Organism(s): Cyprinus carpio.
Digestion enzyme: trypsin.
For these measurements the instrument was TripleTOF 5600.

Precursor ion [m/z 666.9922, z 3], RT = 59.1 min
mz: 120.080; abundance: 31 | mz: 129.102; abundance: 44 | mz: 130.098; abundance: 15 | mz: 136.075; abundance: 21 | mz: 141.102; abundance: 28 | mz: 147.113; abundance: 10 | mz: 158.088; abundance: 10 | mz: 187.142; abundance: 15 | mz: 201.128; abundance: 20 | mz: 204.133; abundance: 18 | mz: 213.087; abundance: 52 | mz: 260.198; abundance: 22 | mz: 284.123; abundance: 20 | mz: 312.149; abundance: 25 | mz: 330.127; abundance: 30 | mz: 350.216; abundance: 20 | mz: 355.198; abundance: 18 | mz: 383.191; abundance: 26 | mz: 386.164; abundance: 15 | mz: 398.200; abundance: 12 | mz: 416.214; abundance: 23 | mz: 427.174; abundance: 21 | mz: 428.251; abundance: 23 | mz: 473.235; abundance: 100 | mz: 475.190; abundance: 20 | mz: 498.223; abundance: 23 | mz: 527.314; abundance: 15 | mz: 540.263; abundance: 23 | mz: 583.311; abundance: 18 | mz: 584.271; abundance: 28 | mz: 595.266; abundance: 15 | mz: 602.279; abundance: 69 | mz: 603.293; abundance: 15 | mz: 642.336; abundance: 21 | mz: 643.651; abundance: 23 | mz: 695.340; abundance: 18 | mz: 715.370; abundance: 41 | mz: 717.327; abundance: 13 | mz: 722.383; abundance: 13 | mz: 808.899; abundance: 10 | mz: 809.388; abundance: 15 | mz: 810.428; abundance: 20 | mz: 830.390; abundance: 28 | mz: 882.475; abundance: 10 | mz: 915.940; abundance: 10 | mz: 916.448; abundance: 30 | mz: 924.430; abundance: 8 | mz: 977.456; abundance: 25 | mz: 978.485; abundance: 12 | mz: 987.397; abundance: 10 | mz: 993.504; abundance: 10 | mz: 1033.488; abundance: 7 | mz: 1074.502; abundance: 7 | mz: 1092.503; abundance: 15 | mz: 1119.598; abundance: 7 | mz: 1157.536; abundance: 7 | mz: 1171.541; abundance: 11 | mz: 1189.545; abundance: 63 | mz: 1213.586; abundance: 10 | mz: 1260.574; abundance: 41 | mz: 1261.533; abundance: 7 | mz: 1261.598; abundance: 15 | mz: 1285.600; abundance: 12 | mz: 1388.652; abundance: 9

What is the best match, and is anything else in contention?
1. APDVDIKAPDFDIEGPDGK: very high, 99%

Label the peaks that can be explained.
* 120.080 = F immonium
* 129.102 = y1-H2O
* 141.102 = a2
* 147.113 = y1
* 204.133 = y2
* 213.087 = internal PD
* 284.123 = b3
* 330.127 = internal DVD
* 355.198 = a4
* 383.191 = b4
* 398.200 = y4-H2O
* 416.214 = y4
* 428.251 = internal DIKA
* 473.235 = y5
* 498.223 = b5
* 540.263 = internal PDVDI
* 584.271 = y6-H2O
* 595.266 = y11++
* 602.279 = y6
* 715.370 = y7
* 722.383 = b7-NH3
* 808.899 = y15++
* 810.428 = b8
* 830.390 = y8
* 915.940 = y17++
* 977.456 = y9
* 1092.503 = y10
* 1171.541 = y11-H2O
* 1189.545 = y11
* 1260.574 = y12
* 1388.652 = y13

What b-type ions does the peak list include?
b3, b4, b5 and b8.

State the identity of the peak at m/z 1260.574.
The m/z 1260.574 peak is y12, meaning the last 12 residues (APDFDIEGPDGK), charge 1+.

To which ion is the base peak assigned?
The peak at m/z 473.235 is y5: the last 5 residues (GPDGK), charge 1+.

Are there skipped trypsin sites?
1, namely after K7.